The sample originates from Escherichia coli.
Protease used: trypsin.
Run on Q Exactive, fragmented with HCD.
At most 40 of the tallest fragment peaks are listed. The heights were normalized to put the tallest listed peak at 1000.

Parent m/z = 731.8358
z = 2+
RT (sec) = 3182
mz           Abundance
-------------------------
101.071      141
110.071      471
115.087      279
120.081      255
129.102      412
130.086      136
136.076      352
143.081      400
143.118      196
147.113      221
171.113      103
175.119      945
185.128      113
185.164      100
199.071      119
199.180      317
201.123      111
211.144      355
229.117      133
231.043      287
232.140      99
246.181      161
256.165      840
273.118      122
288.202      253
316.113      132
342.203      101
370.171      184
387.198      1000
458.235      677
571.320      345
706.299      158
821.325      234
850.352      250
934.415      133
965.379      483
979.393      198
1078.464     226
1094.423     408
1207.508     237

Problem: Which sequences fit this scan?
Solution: AALIDC(gsh)LAPDR
Estimated probability: 0.90

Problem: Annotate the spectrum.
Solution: a2 = 115.087, b2 = 143.081, y1 = 175.119, int. AL = 185.128, int. ID-CO = 201.123, int. ID = 229.117, b3 = 256.165, y2-NH3 = 273.118, int. LID = 342.203, y3-NH3 = 370.171, y3 = 387.198, y4 = 458.235, y5 = 571.320, y6 = 979.393, y7 = 1094.423, y8 = 1207.508

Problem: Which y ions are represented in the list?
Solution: y1, y3, y4, y5, y6, y7 and y8.